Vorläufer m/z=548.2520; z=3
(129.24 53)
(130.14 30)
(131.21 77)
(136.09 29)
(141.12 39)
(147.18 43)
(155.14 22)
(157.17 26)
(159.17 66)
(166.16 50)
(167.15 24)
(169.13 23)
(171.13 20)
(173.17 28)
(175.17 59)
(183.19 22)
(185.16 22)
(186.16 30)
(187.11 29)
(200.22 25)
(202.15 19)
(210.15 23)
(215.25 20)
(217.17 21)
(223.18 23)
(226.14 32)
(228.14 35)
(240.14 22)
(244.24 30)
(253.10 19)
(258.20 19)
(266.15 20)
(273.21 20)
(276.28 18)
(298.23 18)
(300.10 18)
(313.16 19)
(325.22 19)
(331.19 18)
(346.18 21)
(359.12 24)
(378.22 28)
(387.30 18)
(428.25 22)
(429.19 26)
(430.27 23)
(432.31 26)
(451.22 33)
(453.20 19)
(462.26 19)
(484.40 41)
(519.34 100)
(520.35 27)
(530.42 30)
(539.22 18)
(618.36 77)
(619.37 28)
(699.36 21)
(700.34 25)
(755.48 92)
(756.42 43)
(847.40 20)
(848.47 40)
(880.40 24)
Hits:
1) GTSANEDNVHVSQER 0.99
Precursor mass error: -0.1 ppm; Share of listed intensity explained: 38%; Bonds covered: 7 of 14; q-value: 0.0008; Protein's organism: Apis mellifera; Stretches of unproven order: G1-T2, A4-V9, Q13-E14
Peak identities:
* 175.17 = y1
* 432.31 = y3
* 519.34 = y4
* 618.36 = y5
* 755.48 = y6
* 378.22 = y6^2
* 699.36 = y12^2
* 159.17 = b2
* 157.17 = y1-H2O
* 141.12 = b2-H2O
* 228.14 = b3-H2O
* 131.21 = a2
* 520.35 = y4+i
* 619.37 = y5+i
* 756.42 = y6+i

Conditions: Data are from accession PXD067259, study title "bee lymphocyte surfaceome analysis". Species of origin: Apis mellifera. Experimental condition: material: hemocytes; extract: cell-surface tryptic shaving peptides. Proteolysis was carried out with trypsin. Mass spectrometer: Orbitrap Exploris 240. Fragmentation method: HCD. MS2 resolution: low (0.5 m/z tolerance).